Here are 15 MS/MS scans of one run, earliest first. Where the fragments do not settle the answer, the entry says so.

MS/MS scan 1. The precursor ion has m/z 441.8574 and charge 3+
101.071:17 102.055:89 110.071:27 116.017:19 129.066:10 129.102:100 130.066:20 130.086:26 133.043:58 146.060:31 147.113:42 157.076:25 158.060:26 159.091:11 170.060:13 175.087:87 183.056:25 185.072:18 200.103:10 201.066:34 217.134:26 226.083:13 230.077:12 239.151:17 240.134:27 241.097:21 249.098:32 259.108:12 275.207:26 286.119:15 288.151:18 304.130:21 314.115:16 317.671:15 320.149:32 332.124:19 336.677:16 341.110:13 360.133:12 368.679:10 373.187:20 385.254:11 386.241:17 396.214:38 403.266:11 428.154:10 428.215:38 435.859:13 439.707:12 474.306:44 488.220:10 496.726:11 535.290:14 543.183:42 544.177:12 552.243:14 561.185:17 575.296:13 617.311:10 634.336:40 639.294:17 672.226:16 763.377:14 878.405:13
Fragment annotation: Imm-Q (101.071), Imm-E (102.055), y1-H2O (129.102), y1-NH3 (130.086), Imm-C(cam) (133.043), y1 (147.113), Imm-W (159.091), a1 (175.087), y2 (275.207), a2 (304.130), b2-H2O (314.115), y5²⁺ (317.671), b2 (332.124), C(cam)AQ internal (360.133), y6-H2O²⁺ (373.187), y3-H2O (385.254), y3-NH3 (386.241), y3 (403.266), b3-H2O (428.154), precursor-H2O³⁺ (435.859), y7²⁺ (439.707), y4 (474.306), y8-NH3²⁺ (488.220), y8²⁺ (496.726), b4-H2O (543.183), y9-H2O²⁺ (552.243), y5-NH3 (617.311), y5 (634.336), b5-H2O (672.226), y6 (763.377), y7 (878.405)
Proposed peptides:
1. W(ox)ENDEC(cam)AQKK (0.40)
2. EW(ox)NDEC(cam)AQKK (0.25)
3. something unlisted (0.35)
The order of two neighbouring residues is in doubt.
Precursor neutral mass: 1322.550 Da

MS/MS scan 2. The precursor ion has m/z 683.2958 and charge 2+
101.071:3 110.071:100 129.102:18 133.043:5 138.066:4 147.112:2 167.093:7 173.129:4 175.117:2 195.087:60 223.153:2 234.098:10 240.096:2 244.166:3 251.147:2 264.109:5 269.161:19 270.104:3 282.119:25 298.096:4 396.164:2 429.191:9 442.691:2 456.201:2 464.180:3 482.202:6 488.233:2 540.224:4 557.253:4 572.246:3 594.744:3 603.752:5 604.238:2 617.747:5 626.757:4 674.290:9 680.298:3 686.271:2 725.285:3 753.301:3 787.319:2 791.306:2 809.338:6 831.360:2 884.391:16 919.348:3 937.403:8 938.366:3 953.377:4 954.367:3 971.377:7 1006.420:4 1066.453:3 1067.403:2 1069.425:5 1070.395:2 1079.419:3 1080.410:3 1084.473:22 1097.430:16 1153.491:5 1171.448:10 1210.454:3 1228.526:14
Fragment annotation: Imm-Q (101.071), Imm-H (110.071), Imm-C(cam) (133.043), a2 (167.093), b2 (195.087), b3-H2O (264.109), y2 (269.161), C(cam)H-CO internal (270.104), b3 (282.119), C(cam)H internal (298.096), b8-H2O²⁺ (396.164), y3 (429.191), b5 (482.202), y4-NH3 (540.224), y4 (557.253), b11²⁺ (617.747), precursor-H2O²⁺ (674.290), b7 (680.298), PTEQC(cam)H internal (753.301), b8 (809.338), y7 (884.391), b9 (937.403), y9-H2O (1066.453), b10-H2O (1079.419), b10-NH3 (1080.410), y9 (1084.473), b10 (1097.430), y10-H2O (1153.491), y11 (1228.526)
Proposed peptides:
1. HGSP(ox)SPTEQC(cam)HI (0.75)
2. something unlisted (0.25)
Precursor neutral mass: 1364.577 Da

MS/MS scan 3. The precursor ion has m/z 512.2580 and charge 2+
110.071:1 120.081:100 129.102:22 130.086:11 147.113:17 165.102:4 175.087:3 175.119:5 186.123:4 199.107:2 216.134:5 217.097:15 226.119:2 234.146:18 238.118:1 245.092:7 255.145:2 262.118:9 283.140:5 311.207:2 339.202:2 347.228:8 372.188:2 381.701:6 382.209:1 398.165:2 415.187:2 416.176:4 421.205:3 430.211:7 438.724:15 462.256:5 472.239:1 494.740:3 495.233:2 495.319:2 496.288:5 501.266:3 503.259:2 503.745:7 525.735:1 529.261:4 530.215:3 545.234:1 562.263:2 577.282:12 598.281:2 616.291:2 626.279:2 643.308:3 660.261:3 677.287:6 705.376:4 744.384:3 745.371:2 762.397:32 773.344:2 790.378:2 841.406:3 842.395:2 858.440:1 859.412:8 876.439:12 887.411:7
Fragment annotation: Imm-F (120.081), y1-H2O (129.102), y1-NH3 (130.086), y1 (147.113), GK internal (186.123), y2-H2O (216.134), y2 (234.146), b2-NH3 (245.092), b2 (262.118), y3 (347.228), y7²⁺ (381.701), GKDD internal (416.176), b4-NH3 (430.211), y8²⁺ (438.724), y4 (462.256), KDDI internal (472.239), precursor-H2O²⁺ (503.259), precursor-NH3²⁺ (503.745), b5-NH3 (545.234), b5 (562.263), y5 (577.282), b6-NH3 (660.261), b6 (677.287), y6 (705.376), y7-H2O (744.384), y7-NH3 (745.371), y7 (762.397), b7-NH3 (773.344), b7 (790.378), y8-NH3 (859.412), y8 (876.439)
Proposed peptides:
1. FNGKDDISK (0.99)
PTMs: none
Precursor neutral mass: 1022.501 Da
Specificity: one end was not made by the enzyme

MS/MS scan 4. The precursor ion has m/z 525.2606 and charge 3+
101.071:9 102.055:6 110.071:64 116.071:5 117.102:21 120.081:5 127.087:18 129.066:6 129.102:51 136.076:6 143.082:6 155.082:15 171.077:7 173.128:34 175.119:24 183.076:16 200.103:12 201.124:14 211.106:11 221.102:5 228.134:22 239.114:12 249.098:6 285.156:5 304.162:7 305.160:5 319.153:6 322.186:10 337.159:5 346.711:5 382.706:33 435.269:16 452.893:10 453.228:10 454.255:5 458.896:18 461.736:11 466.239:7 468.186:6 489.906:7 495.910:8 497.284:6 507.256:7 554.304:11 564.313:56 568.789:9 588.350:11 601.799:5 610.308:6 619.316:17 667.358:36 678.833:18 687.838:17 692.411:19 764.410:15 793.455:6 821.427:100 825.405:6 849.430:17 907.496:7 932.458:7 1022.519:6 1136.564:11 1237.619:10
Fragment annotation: Imm-Q (101.071), Imm-E (102.055), Imm-H (110.071), Imm-F (120.081), y1 (175.119), b2-NH3 (183.076), b2 (200.103), y2-NH3 (305.160), b3-H2O (319.153), y2 (322.186), b3 (337.159), y5²⁺ (346.711), y3 (435.269), y7²⁺ (454.255), y11³⁺ (458.896), HTNN(deam) internal (468.186), y4 (564.313), y9²⁺ (568.789), y10-H2O²⁺ (610.308), y10²⁺ (619.316), y11-H2O²⁺ (678.833), y11²⁺ (687.838), y5 (692.411), y6 (793.455), y7 (907.496), y8 (1022.519), y9 (1136.564), y10 (1237.619)
Proposed peptides:
1. AQHTNN(deam)NTKELFR (0.85)
2. AQHTN(deam)NNTKELFR (0.15)
The fragments leave the site open.
PTMs: deamidation on N6
Precursor neutral mass: 1572.760 Da

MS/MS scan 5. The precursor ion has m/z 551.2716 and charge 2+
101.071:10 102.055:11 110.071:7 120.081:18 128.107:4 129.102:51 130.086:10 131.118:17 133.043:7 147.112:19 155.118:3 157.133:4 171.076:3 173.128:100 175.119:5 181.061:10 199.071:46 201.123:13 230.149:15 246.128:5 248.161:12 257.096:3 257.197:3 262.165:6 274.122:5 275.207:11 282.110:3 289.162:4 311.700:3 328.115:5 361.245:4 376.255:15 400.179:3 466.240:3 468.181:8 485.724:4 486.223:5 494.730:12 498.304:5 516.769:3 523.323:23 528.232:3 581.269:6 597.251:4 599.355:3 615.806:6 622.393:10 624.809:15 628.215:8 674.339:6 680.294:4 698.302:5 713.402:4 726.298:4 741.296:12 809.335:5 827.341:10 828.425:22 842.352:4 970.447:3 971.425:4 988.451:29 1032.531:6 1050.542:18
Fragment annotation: Imm-H (110.071), y1-H2O (129.102), y1-NH3 (130.086), Imm-C(cam) (133.043), y1 (147.112), y2-H2O (230.149), a2 (246.128), y2 (248.161), b2 (274.122), y3 (361.245), NTHI internal (466.240), DNTH internal (468.181), y8-H2O²⁺ (485.724), y8-H2O²⁺ 13C (486.223), y8²⁺ (494.730), y4 (498.304), y5 (599.355), y6 (713.402), b6 (741.296), y7 (828.425), y8-H2O (970.447), y8-NH3 (971.425), y8 (988.451)
Proposed peptides:
1. IC(cam)DNTHITK (0.99)
PTMs: carbamidomethylation on C2
Precursor neutral mass: 1100.529 Da
Specificity: one end was not made by the enzyme

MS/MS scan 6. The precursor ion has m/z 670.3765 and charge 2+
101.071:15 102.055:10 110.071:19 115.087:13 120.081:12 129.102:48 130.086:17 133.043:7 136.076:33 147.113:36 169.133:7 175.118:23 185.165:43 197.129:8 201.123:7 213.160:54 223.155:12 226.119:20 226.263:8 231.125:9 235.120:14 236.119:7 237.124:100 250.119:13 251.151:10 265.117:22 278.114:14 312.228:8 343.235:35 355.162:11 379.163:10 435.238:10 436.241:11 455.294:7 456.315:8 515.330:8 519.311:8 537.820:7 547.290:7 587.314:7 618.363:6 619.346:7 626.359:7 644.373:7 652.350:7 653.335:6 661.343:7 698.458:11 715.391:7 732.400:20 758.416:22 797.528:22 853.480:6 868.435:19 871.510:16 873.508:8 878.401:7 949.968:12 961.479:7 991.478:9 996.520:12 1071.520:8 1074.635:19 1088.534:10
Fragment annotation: y1-H2O (129.102), y1-NH3 (130.086), Imm-Y (136.076), y1 (147.113), a2 (237.124), b2 (265.117), y3 (343.235), b3 (379.163), y4 (456.315), y9²⁺ (537.820), b9²⁺ (547.290), y6 (698.458), y7 (797.528), b8 (996.520), y9 (1074.635)
Proposed peptides:
1. TYNYVNKLPVK as its M+1 isotope (0.99)
PTMs: none
Precursor neutral mass: 1338.738 Da (M+1 peak)

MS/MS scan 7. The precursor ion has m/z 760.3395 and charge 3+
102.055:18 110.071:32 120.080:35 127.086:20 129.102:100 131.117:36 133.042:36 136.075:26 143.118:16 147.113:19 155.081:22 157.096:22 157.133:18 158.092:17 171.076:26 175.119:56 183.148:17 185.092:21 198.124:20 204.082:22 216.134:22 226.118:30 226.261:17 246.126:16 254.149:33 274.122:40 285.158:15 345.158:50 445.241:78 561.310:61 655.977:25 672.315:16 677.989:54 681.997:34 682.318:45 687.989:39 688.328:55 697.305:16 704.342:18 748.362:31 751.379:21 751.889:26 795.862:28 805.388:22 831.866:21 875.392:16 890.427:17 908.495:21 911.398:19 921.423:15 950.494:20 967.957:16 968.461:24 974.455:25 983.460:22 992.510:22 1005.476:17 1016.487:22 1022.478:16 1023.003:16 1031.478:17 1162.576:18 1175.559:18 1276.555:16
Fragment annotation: y1-H2O (129.102), Imm-C(cam) (133.042), y1 (147.113), y2-H2O (216.134), a2 (246.126), b2 (274.122), b3 (345.158), y4 (445.241), y6 (704.342), y14²⁺ (795.862), y7 (890.427), y16²⁺ (911.398), y8 (1005.476), y10 (1175.559)
Proposed peptides:
1. LC(cam)ALC(cam)AGDDQGLDK(cm)C(cam)VPNSK (0.75)
2. something unlisted (0.25)
Precursor neutral mass: 2277.997 Da

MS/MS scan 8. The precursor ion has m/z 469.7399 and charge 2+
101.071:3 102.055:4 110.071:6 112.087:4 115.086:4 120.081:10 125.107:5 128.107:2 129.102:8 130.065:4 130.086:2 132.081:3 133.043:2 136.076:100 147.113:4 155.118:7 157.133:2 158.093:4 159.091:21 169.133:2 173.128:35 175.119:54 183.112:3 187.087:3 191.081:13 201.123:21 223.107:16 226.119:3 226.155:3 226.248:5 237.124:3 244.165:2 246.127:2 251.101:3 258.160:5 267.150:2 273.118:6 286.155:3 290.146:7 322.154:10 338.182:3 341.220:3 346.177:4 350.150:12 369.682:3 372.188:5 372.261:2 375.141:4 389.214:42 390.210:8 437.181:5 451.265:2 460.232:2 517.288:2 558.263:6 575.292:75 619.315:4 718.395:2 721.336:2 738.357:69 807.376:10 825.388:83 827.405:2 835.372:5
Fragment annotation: Imm-R-NH3 (112.087), Imm-Y (136.076), y1-NH3 (158.093), Imm-W (159.091), a2 (173.128), y1 (175.119), b2-H2O (183.112), b2 (201.123), SY-CO internal (223.107), SY internal (251.101), WV-CO internal (258.160), y2-NH3 (273.118), WV internal (286.155), y2 (290.146), YW-CO internal (322.154), b3-H2O (346.177), YW internal (350.150), y5²⁺ (369.682), y3-NH3 (372.188), y3 (389.214), SYW internal (437.181), y4-NH3 (558.263), y4 (575.292), y5-NH3 (721.336), y5 (738.357), y6-H2O (807.376), y6 (825.388)
Proposed peptides:
1. LSYWVDR (0.99)
PTMs: none
Protein match: Interleukin-17 receptor E-like protein (IL17REL, Q6ZVW7)
Precursor neutral mass: 937.465 Da

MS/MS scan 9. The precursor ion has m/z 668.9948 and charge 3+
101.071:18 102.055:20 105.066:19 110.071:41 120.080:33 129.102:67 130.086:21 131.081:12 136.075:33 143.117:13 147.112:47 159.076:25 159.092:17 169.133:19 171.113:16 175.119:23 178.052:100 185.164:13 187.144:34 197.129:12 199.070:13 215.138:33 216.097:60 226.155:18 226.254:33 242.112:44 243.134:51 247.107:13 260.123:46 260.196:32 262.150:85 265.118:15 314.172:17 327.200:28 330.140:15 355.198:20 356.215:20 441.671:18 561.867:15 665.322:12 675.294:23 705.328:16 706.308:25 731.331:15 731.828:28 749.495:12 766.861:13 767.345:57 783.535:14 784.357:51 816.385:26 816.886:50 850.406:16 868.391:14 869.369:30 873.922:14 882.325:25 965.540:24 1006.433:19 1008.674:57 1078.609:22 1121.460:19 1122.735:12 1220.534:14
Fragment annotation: Imm-E (102.055), Imm-H (110.071), a2 (131.081), Imm-Y (136.075), b2 (159.076), y1 (175.119), b3-H2O (242.112), b3 (260.123), y2 (262.150), ALE internal (314.172), SNAG internal (330.140), b4-H2O (355.198), y12²⁺ (675.294), y7 (706.308), y13²⁺ (731.828), y14²⁺ (767.345), y15²⁺ (816.886), y8 (869.369), y9 (1006.433), y10 (1121.460), y11 (1220.534)
Proposed peptides:
1. TGTIVALEVDHYSNAGN(deam)SR (0.90)
2. TGTIVALEVDHYSN(deam)AGNSR (0.10)
The fragments leave the site open.
PTMs: deamidation on N17
Precursor neutral mass: 2003.963 Da

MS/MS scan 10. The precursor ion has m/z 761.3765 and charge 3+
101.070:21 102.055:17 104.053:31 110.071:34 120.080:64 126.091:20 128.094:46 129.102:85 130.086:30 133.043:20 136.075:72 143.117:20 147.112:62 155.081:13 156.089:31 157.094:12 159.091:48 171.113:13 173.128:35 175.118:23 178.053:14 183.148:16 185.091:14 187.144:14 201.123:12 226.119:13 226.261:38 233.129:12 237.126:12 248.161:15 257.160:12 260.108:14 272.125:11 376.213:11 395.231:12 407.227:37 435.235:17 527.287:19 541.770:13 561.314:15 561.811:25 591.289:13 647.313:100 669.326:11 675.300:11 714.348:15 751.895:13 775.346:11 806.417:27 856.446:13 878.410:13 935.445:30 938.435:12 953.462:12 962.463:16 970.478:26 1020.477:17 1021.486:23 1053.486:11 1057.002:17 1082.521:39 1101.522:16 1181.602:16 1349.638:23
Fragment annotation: Imm-E (102.055), Imm-M (104.053), Imm-F (120.080), y1-H2O (129.102), y1-NH3 (130.086), Imm-Y (136.075), a1 (143.117), y1 (147.112), b1 (171.113), y3 (407.227), b5 (527.287), y9²⁺ (541.770), y10²⁺ (591.289), y7 (806.417), b8 (856.446), y16²⁺ (878.410), y8 (935.445), b18²⁺ (938.435), b10-NH3 (953.462), b10 (970.478), y9 (1082.521), b11 (1101.522), y10 (1181.602)
Proposed peptides:
1. (ac)-KADAVTLDGGMVFEAGRDPYK (0.40)
2. something unlisted (0.60)
Precursor neutral mass: 2281.108 Da

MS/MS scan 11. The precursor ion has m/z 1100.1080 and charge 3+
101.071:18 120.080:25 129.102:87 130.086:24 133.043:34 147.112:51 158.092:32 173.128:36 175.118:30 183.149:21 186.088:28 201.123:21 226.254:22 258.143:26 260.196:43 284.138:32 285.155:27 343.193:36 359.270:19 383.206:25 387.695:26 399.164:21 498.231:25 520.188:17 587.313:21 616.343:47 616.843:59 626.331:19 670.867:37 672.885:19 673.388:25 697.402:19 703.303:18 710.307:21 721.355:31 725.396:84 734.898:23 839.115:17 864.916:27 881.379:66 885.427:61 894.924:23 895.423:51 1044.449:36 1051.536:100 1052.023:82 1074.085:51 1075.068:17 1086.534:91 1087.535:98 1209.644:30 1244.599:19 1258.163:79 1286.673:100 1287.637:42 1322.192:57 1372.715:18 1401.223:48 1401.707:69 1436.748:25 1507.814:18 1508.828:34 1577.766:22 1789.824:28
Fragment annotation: Imm-Q (101.071), Imm-F (120.080), y1-H2O (129.102), y1-NH3 (130.086), Imm-C(cam) (133.043), y1 (147.112), y2 (260.196), b3 (343.193), y3 (359.270), PWV internal (383.206), DPW internal (399.164), VDPW internal (498.231), C(cam)PDF internal (520.188), b5 (626.331), a6 (697.402), y6 (721.355), b6 (725.396), y7 (881.379), b7 (885.427), y8 (1044.449)
Proposed peptides:
1. KVDPWVC(cam)PDFC(cam)C(cam)GNC(cam)NDQYC(cam)C(cam)SDVLK as its M+2 isotope (0.85)
2. something unlisted (0.15)
PTMs: carbamidomethylation on C7, carbamidomethylation on C11, carbamidomethylation on C12, carbamidomethylation on C15, carbamidomethylation on C20 and carbamidomethylation on C21
Precursor neutral mass: 3297.302 Da (M+2 peak)

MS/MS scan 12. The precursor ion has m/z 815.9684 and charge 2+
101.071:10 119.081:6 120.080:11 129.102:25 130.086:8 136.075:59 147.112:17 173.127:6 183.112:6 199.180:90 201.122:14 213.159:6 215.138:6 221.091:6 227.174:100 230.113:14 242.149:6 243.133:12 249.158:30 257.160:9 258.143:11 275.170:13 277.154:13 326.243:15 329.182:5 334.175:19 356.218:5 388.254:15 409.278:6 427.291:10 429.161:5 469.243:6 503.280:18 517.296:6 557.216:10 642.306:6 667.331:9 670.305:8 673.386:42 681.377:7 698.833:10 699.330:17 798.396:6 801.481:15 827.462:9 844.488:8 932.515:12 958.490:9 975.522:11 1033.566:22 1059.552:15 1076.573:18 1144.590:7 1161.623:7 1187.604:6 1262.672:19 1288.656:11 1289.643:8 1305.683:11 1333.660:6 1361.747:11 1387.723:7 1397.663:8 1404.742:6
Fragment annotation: Imm-Q (101.071), y1-H2O (129.102), y1-NH3 (130.086), y1 (147.112), VT-CO internal (173.127), VT-H2O internal (183.112), a2 (199.180), VT internal (201.122), IV internal (213.159), b2 (227.174), TQ internal (230.113), IQ internal (242.149), y2-H2O (257.160), y2-NH3 (258.143), y2 (275.170), b3 (326.243), VTQ internal (329.182), y3 (388.254), b4-H2O (409.278), b4 (427.291), y4 (503.280), y6 (673.386), y7-NH3 (827.462), y7 (844.488), y8 (975.522), y9-NH3 (1059.552), y9 (1076.573), y10-NH3 (1187.604), y11-NH3 (1288.656), y11 (1305.683), y12-NH3 (1387.723), y12 (1404.742)
Proposed peptides:
1. LIVTQTMK(carb)GLDIQK (0.90)
PTMs: carbamylation on K8
Protein match: Beta-lactoglobulin (LGB, P02754)
Precursor neutral mass: 1629.922 Da

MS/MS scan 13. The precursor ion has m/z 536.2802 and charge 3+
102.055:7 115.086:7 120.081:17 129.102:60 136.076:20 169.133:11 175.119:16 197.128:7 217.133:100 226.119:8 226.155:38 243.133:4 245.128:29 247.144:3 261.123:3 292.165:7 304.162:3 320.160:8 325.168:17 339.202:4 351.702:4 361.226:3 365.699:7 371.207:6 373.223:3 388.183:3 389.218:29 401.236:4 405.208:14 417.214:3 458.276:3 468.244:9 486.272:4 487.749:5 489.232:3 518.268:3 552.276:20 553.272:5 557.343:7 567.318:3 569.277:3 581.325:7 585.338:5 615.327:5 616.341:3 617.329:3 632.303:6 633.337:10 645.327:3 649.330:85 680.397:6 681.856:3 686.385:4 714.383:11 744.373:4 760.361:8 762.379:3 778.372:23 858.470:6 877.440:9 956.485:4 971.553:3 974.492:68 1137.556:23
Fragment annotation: Imm-E (102.055), Imm-F (120.081), Imm-Y (136.076), PV-CO internal (169.133), y1 (175.119), PV internal (197.128), a2 (217.133), PK internal (226.155), b2 (245.128), YP internal (261.123), KY internal (292.165), y2 (304.162), y5²⁺ (325.168), b6²⁺ (365.699), FPK internal (373.223), y3-NH3 (388.183), PKY internal (389.218), y3 (405.208), PKYP internal (486.272), y8²⁺ (487.749), YPVE internal (489.232), y4 (552.276), y9²⁺ (569.277), PKYPV internal (585.338), b5-H2O (615.327), y5-NH3 (632.303), b5 (633.337), y5 (649.330), y11²⁺ (681.856), PKYPVE internal (714.383), y6-H2O (760.361), y6 (778.372), y7 (877.440), y8-H2O (956.485), y8 (974.492), y9 (1137.556)
Proposed peptides:
1. PFPKYPVEPFTER (0.99)
PTMs: none
Precursor neutral mass: 1605.819 Da
Specificity: one end was not made by the enzyme

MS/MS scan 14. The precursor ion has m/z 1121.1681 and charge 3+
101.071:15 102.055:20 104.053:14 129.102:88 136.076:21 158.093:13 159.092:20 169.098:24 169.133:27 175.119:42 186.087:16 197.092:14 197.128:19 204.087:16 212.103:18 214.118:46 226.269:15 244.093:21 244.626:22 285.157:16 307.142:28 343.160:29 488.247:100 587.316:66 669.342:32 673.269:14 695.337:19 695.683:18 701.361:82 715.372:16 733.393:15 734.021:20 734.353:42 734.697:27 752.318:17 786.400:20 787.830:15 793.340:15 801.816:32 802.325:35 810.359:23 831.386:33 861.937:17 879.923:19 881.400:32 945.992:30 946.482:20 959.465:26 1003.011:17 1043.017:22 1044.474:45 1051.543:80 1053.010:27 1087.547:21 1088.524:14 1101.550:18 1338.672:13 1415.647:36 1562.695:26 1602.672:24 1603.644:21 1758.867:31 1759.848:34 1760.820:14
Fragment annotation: Imm-E (102.055), y1-H2O (129.102), Imm-Y (136.076), Imm-W (159.092), y2 (307.142), PVFGS internal (488.247), b11²⁺ (673.269), y6 (695.337), y7-NH3 (793.340), b13²⁺ (801.816), b13²⁺ 13C (802.325), y7 (810.359), y15²⁺ (831.386), y16²⁺ (879.923), y8 (881.400), y9 (1044.474), y13 (1415.647), y14 (1562.695), b13 (1602.672), y16 (1758.867)
Proposed peptides:
1. C(cam)PAHC(cam)KDEPSYWAPVFGSNIYADTSSIC(cam)K as its M+1 isotope (0.90)
PTMs: carbamidomethylation on C1, carbamidomethylation on C5 and carbamidomethylation on C28
Precursor neutral mass: 3360.482 Da (M+1 peak)

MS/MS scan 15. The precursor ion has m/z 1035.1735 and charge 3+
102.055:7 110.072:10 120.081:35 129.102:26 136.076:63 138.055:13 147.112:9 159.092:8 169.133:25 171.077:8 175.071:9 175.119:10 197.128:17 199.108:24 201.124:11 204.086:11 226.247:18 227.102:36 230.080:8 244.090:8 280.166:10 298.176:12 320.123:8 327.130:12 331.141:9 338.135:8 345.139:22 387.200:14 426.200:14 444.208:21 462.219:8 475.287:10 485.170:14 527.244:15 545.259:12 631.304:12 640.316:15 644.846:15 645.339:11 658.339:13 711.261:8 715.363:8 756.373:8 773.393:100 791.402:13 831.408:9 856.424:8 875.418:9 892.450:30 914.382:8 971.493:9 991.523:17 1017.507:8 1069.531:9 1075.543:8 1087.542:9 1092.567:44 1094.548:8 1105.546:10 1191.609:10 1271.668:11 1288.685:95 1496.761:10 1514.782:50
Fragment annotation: Imm-E (102.055), y1-H2O (129.102), Imm-Y (136.076), y1 (147.112), Imm-W (159.092), PV-CO internal (169.133), b2 (175.071), PV internal (197.128), PE-CO internal (199.108), TV internal (201.124), PE internal (227.102), b3-H2O (244.090), PVT-H2O internal (280.166), PVT internal (298.176), SSY-H2O internal (320.123), LGC(cam) internal (331.141), SSY internal (338.135), b4-H2O (345.139), y7-H2O²⁺ (387.200), b5-H2O (444.208), b5 (462.219), y5 (475.287), SSYM(ox) internal (485.170), b6-H2O (545.259), y12²⁺ (644.846), b7-H2O (658.339), b8-H2O (715.363), y7-H2O (773.393), y7 (791.402), y15²⁺ (831.408), y8-NH3 (875.418), y8 (892.450), y9 (991.523), y10-NH3 (1075.543), b11-H2O (1087.542), y10 (1092.567), b11 (1105.546), y12-NH3 (1271.668), y12 (1288.685), y14-H2O (1496.761), y14 (1514.782)
Proposed peptides:
1. SSSTVTLGC(cam)LVSSYM(ox)PEPVTVTW(ox)NSGALK (0.40)
2. something unlisted (0.60)
Precursor neutral mass: 3102.499 Da

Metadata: Digestion of the proteins employed trypsin. Spectra from Orbitrap Exploris 480.